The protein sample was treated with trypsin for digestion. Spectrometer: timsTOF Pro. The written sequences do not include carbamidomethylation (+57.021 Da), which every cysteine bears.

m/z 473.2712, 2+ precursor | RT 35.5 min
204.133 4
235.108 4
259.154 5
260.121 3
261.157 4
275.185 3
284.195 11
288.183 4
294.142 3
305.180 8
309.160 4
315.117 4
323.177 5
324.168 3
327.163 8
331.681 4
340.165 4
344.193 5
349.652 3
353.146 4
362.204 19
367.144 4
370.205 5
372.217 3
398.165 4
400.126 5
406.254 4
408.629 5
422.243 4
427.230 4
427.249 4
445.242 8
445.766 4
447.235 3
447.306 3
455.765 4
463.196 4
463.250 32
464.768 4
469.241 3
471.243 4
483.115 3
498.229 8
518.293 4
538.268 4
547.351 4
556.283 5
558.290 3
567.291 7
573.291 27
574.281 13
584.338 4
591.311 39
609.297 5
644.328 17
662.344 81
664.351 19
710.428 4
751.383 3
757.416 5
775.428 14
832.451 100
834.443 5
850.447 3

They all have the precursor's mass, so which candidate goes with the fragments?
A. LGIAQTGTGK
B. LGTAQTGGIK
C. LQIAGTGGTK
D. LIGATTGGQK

A. Compare the matched b and y ions: 11 for A, 2 for B, 6 for C and 5 for D.

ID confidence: very high
Peak identities: {"y2+": 204.133, "internal TGT": 260.121, "b3+": 284.195, "y3+": 305.180, "y7++": 331.681, "y4-H2O+": 344.193, "y4+": 362.204, "internal GIAQ": 370.205, "y5-H2O+": 445.242, "y5+": 463.250, "y6-H2O+": 573.291, "y6-NH3+": 574.281, "b6+": 584.338, "y6+": 591.311, "y7-H2O+": 644.328, "y7+": 662.344, "y8-H2O+": 757.416, "y8+": 775.428, "y9+": 832.451}